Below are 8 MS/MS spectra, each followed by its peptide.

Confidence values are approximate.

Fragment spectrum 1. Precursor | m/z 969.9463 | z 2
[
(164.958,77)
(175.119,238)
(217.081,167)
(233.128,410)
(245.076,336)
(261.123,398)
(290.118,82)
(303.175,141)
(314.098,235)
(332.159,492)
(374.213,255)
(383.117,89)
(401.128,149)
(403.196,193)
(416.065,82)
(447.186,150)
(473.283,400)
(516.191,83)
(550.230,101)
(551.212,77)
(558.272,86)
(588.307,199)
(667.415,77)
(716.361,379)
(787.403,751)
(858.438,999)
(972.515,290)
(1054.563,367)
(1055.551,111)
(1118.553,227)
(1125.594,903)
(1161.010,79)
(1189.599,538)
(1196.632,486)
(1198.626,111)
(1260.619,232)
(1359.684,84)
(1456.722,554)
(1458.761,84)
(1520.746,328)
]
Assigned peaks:
175.119	y1
217.081	a2
233.128	internal-PY-28
245.076	b2
261.123	internal-PY
290.118	internal-AAM(ox)
303.175	y2
314.098	b3-18
332.159	internal-PYA
374.213	y3
401.128	b4-18
403.196	internal-PYAA
473.283	y4
516.191	b5
550.230	internal-PYAAM(ox)
588.307	y5
716.361	y6
787.403	y7
858.438	y8
1054.563	y10-64
1118.553	y10
1125.594	y11-64
1189.599	y11
1196.632	y12-64
1260.619	y12
1520.746	y14
Putative IDs:
- DESSPYAAM(ox)LAAQDVAQR, almost certain
Molecular formula: C80H127N23O31S
From protein: Small ribosomal subunit protein uS11 (RPS14, P62263)
Residues whose order the peaks leave open: D1-E2, M9-L10

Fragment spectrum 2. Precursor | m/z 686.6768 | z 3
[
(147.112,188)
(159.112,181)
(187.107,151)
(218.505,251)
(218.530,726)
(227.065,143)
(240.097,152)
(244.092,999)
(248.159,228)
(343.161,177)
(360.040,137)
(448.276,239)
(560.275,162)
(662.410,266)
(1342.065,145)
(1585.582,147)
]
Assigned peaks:
147.112	y1
227.065	b2-17
244.092	b2
248.159	y2
343.161	b3
448.276	y4
662.410	y6
Putative IDs:
- DQVAIHEAM(ox)EQQTISITK, highly likely
Molecular formula: C86H144N24O32S
From protein: DNA replication licensing factor MCM6 (MCM6, Q14566)
Residues whose order the peaks leave open: D1-Q2, A4-Q12, T13-I14, S15-I16

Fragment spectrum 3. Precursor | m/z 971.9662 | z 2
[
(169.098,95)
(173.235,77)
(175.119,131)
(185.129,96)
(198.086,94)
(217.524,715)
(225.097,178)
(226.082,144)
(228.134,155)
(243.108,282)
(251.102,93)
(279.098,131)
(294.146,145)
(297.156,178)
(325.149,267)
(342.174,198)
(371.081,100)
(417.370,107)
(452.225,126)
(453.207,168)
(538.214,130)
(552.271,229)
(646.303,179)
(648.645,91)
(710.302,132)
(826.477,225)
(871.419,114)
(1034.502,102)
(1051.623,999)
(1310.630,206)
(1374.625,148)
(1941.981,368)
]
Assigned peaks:
225.097	b2-18
226.082	b2-17
243.108	b2
294.146	y2
325.149	b3-17
342.174	b3
452.225	b4-18
453.207	b4-17
538.214	y4
552.271	b5-17
646.303	y6-64
710.302	y6
1310.630	y11-64
1374.625	y11
Putative IDs:
- QNVQVFEFQLTAEDM(ox)K, highly likely
Molecular formula: C85H131N21O29S
From protein: Aldo-keto reductase family 1 member C3 (AKR1C3, P42330)
Residues whose order the peaks leave open: Q1-N2, Q4-V5, F6-L10, T11-A12, E13-D14, M15-K16

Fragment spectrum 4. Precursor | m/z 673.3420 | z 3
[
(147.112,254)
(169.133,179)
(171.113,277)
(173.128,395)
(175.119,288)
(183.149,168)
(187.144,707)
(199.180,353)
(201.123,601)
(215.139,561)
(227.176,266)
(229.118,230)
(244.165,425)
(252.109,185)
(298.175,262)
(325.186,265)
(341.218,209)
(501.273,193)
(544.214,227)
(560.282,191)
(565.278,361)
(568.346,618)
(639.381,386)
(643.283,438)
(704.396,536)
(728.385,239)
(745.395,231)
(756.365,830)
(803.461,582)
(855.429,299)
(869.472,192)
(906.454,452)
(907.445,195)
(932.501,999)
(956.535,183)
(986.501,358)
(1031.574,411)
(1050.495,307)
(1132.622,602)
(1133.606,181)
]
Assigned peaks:
175.119	y1
252.109	b2
544.214	b4
565.278	y5
643.283	b5
756.365	b6
855.429	b7
986.501	y12-64
1050.495	y12
Putative IDs:
- NHYEVLVLGGGSGGITM(ox)AAR, highly likely
Molecular formula: C86H140N26O28S
From protein: Sulfide:quinone oxidoreductase, mitochondrial (SQOR, Q9Y6N5)
Residues whose order the peaks leave open: N1-H2, Y3-E4, G9-I15, T16-A19

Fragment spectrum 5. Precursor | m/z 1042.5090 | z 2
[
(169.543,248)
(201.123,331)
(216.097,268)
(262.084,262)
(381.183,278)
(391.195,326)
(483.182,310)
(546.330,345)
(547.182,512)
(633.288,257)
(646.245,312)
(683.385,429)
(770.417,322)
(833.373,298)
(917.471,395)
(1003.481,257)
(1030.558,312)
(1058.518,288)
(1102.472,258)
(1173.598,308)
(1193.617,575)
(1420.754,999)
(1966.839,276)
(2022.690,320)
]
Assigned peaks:
201.123	internal-TV
216.097	internal-NT
262.084	internal-M(ox)N
391.195	internal-LNY
546.330	y5
547.182	b5-18
646.245	b6-18
683.385	y6
770.417	y7
917.471	y8
1030.558	y9
1193.617	y10
1420.754	y12
Putative IDs:
- SDM(ox)NTVLNYIFSHAQVTK, highly likely
Molecular formula: C91H142N24O30S
From protein: Acetyl-CoA carboxylase 1 (ACACA, Q13085)
Residues whose order the peaks leave open: S1-V6, L7-N8, A14-K18

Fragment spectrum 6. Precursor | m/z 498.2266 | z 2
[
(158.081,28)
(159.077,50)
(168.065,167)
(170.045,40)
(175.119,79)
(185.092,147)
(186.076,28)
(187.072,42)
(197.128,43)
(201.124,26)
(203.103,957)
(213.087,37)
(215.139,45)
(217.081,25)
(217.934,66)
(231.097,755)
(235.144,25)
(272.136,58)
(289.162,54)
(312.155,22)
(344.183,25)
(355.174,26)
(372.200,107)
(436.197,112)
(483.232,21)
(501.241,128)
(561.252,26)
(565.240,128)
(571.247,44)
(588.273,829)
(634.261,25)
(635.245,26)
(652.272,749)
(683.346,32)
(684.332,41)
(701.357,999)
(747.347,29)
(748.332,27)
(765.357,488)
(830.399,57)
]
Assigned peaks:
175.119	y1
201.124	internal-IS
203.103	a2
213.087	b2-18
217.081	internal-SE
231.097	b2
272.136	y2-17
289.162	y2
344.183	b3
372.200	y3-64
436.197	y3
501.241	y4-64
565.240	y4
588.273	y5-64
634.261	y5-18
635.245	y5-17
652.272	y5
701.357	y6-64
747.347	y6-18
748.332	y6-17
765.357	y6
830.399	y7-64
Putative IDs:
- TEISEM(ox)NR, almost certain
Molecular formula: C38H66N12O17S
From protein: Keratin, type II cytoskeletal 8 (KRT8, P05787)
Residues whose order the peaks leave open: T1-E2

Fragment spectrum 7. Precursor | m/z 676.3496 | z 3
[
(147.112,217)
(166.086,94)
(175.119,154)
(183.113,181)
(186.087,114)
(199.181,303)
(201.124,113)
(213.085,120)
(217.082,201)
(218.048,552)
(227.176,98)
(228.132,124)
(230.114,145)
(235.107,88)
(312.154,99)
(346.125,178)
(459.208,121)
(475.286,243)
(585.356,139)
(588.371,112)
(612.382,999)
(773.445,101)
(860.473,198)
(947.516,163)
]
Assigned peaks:
147.112	y1
199.181	a2
227.176	b2
346.125	internal-SEE
459.208	internal-LSEE
475.286	y4
588.371	y5
773.445	y7
860.473	y8
947.516	y9
Putative IDs:
- LLSEEVFDFSSGQITQVK, highly likely
Molecular formula: C91H143N21O31
From protein: Exportin-1 (XPO1, O14980)
Residues whose order the peaks leave open: S3-F9, G12-Q13, T15-V17

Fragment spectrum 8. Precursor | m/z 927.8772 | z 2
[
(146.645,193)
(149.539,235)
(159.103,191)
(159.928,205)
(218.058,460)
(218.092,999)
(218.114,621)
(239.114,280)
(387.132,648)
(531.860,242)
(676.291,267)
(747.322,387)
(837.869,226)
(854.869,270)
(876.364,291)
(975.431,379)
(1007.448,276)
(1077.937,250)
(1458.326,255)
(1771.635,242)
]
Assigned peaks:
239.114	b2-18
387.132	b3-17
676.291	y6
747.322	y7
876.364	y8
975.431	y9
Putative IDs:
- QQM(ox)AEEM(ox)VEAAGEDER, highly likely
Molecular formula: C71H115N21O33S2
From protein: Splicing factor 3B subunit 3 (SF3B3, Q15393)
Residues whose order the peaks leave open: Q1-M7, A11-R16

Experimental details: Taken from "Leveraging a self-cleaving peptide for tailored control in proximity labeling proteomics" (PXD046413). Source species: Homo sapiens. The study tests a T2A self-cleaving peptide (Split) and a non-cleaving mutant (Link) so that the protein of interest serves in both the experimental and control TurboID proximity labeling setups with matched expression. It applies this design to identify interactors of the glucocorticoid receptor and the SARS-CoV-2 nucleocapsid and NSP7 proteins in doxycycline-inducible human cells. The protease used was trypsin. The data come from Q Exactive HF. The peak lists were processed by MaxQuant, which moves fragments of known charge to their 1+ m/z.